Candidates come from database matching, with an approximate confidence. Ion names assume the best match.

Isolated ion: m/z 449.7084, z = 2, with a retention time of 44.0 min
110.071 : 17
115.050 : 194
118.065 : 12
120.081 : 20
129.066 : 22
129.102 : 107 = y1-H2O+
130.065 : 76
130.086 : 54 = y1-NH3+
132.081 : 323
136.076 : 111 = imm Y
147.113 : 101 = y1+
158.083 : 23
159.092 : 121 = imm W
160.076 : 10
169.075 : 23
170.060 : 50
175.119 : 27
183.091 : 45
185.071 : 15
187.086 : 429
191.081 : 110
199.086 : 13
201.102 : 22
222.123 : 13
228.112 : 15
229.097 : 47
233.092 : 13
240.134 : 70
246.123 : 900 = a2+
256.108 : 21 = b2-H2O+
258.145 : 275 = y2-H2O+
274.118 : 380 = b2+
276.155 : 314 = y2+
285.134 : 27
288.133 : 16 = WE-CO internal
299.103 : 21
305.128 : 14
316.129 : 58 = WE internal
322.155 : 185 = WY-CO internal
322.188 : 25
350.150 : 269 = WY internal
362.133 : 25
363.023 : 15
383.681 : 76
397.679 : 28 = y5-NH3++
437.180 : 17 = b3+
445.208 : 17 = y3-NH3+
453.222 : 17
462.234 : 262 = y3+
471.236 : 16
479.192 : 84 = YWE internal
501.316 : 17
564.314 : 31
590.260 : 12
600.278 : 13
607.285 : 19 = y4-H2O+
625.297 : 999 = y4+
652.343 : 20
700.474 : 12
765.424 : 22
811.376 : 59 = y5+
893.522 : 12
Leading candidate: SWYWEK
Confidence in the match: 99%
Elemental formula: C45H55N9O11
Calculated monoisotopic mass: 897.4021 Da
Mass error: +0.2 ppm
Bond coverage: 5 of 5
Observed mass: 897.402 Da
Order taken from the database: none

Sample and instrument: Sample from Homo sapiens. Spectra were acquired by HCD fragmentation.